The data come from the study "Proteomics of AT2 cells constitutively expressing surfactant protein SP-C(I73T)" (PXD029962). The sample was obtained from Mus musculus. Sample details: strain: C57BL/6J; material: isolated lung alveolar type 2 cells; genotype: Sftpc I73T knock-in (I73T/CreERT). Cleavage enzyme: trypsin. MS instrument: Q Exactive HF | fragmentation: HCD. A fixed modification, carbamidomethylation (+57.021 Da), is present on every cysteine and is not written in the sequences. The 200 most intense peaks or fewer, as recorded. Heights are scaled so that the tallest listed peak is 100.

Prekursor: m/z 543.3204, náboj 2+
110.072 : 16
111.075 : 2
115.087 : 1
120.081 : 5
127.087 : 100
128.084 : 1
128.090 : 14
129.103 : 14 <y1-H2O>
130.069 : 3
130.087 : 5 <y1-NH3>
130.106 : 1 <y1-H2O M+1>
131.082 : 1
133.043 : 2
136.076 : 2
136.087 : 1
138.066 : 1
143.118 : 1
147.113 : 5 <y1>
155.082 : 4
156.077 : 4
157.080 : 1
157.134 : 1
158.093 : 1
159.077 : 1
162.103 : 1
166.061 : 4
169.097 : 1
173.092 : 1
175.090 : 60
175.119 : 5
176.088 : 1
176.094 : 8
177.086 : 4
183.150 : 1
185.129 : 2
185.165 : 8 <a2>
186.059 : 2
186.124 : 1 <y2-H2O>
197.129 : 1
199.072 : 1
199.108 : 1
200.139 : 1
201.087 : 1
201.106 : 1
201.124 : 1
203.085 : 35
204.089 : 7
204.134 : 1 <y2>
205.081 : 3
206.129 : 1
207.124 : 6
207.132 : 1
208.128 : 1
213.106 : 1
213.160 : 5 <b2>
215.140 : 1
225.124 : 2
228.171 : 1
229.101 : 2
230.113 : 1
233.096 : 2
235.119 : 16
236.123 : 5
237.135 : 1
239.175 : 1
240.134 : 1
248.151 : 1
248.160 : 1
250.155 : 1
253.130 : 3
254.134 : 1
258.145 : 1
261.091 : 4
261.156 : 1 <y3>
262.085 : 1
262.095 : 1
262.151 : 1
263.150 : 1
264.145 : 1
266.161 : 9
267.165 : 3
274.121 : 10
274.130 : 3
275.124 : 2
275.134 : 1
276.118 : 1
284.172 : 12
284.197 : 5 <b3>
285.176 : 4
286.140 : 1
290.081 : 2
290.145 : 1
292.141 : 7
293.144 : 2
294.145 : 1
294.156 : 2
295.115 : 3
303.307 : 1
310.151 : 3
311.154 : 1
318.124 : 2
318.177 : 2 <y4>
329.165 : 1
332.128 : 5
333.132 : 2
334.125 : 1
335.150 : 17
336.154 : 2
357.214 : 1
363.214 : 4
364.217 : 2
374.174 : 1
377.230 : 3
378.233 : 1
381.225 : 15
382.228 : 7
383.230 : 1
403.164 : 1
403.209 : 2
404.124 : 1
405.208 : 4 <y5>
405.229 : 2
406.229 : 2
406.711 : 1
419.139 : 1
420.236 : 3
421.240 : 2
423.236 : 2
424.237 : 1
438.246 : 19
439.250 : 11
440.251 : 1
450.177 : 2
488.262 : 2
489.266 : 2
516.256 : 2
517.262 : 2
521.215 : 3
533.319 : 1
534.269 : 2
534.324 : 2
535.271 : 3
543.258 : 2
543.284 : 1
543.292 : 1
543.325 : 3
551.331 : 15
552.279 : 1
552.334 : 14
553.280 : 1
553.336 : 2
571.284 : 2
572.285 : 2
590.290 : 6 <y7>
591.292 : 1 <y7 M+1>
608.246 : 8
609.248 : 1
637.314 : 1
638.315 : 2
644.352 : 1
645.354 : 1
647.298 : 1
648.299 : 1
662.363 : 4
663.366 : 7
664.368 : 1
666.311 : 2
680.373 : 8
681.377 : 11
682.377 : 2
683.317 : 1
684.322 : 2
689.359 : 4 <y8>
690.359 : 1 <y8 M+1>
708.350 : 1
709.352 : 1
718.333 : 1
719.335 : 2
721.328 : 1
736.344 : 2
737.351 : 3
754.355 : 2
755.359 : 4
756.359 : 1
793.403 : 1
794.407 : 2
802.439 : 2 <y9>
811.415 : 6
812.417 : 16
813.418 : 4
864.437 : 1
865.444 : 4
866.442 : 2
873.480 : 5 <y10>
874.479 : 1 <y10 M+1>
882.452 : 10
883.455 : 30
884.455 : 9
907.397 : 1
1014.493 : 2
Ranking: {"IVALVGQSGGGK": 0.90}
Mods: none
Elemental formula: C47H84N14O15
Monoisotopic mass: 1084.6241 Da
Precursor error: +2.0 ppm
Intensity explained: 9%
Cleavages seen: 9 of 11
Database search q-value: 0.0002
Measured neutral mass: 1084.626 Da
Residues the ladder does not order: I1-V2, G6-Q7